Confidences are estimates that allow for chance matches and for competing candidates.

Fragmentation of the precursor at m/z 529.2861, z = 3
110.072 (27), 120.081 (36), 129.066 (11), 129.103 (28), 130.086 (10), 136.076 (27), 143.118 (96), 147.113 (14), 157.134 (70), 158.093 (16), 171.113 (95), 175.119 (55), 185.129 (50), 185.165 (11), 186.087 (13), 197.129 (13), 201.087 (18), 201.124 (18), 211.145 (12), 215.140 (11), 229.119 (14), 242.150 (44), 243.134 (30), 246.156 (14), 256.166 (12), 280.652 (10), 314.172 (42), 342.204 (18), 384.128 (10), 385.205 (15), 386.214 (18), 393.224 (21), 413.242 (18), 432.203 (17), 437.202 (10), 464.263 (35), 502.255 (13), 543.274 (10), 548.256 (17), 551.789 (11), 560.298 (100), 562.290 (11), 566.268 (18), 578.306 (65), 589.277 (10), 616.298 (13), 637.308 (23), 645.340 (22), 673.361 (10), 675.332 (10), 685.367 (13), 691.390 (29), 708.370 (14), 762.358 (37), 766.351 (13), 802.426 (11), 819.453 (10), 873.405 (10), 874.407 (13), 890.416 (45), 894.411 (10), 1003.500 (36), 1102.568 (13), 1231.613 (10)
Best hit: VAALEVIQSDPC[+57.0215]RK (0.99)
Modified residues: carbamidomethylation on C12
Formula: C67H116N20O22S
Calculated mass: 1584.8294 Da
Error: +4.5 ppm
Share of listed intensity explained: 45%
Source protein: Apolipophorins (Q9U943)
Location: 505-518
Ions assigned: 147.113 = y(1); 560.298 = y(4); 280.652 = y(4)++; 675.332 = y(5); 762.358 = y(6); 890.416 = y(7); 1003.500 = y(8); 502.255 = y(8)++; 1102.568 = y(9); 551.789 = y(9)++; 1231.613 = y(10); 708.370 = y(12)++; 171.113 = b(2); 242.150 = b(3); 129.103 = y(1)-H2O; 130.086 = y(1)-NH3; 543.274 = y(4)-NH3; 437.202 = y(7)-NH3++; 143.118 = a(2); 256.166 = int. AAL; 314.172 = int. ALE; 342.204 = int. LEV; 413.242 = int. ALEV

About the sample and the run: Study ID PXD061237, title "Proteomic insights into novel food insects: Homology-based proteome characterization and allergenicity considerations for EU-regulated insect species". Six edible insect species were profiled by nanoflow LC-MS/MS to build homology-based protein databases and detect allergens. The design compares species rather than treatments. Digestion of the proteins employed trypsin. Note that the instrument was Q Exactive HF.